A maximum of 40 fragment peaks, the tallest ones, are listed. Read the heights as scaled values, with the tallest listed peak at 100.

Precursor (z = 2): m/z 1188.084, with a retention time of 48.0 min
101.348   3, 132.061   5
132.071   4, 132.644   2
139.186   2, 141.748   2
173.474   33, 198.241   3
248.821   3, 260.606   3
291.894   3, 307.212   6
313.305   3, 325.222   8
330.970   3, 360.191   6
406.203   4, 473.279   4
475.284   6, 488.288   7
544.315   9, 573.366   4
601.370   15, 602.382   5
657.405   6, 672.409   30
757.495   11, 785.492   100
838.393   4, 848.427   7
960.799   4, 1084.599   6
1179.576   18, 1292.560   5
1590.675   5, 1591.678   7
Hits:
1) KPVYLAIPSDSGYFSC(cam)DASGLK	very likely
Mods: carbamidomethylation on C16 | Theoretical neutral mass: 2374.1515 Da | Share of listed intensity explained: 69% | Cleavages seen: 7 of 21 | Precursor neutral mass: 2374.153 Da | Order not shown by the fragments: K1-V3, P8-D10, S11-D17, A18-K22
Identified fragments:
101.348   3 [?], 132.061   5 [?]
132.071   4 [?], 132.644   2 [?]
139.186   2 [?], 141.748   2 [?]
173.474   33 [?], 198.241   3 [?]
248.821   3 [?], 260.606   3 [?]
291.894   3 [?], 307.212   6 [b3-H2O]
313.305   3 [?], 325.222   8 [b3]
330.970   3 [?], 360.191   6 [internal-PVY]
406.203   4 [?], 473.279   4 [internal-PVYL]
475.284   6 [y5], 488.288   7 [b4]
544.315   9 [internal-PVYLA], 573.366   4 [?]
601.370   15 [b5], 602.382   5 [?]
657.405   6 [?], 672.409   30 [b6]
757.495   11 [a7], 785.492   100 [b7]
838.393   4 [?], 848.427   7 [?]
960.799   4 [?], 1084.599   6 [b10]
1179.576   18 [parent-NH3++], 1292.560   5 [?]
1590.675   5 [y15], 1591.678   7 [y15 isotope]

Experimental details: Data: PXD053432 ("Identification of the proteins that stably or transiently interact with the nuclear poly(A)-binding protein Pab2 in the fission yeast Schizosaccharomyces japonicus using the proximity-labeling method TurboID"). Sample organism: Schizosaccharomyces japonicus. Conditions of this sample: material: vegetative cells; genotype: parental strain (untagged); treatment: no bait (parental control); extract: streptavidin enrichment of biotinylated proteins. The sample was digested using trypsin. Fragmentation was carried out by HCD, with Orbitrap Fusion as the instrument.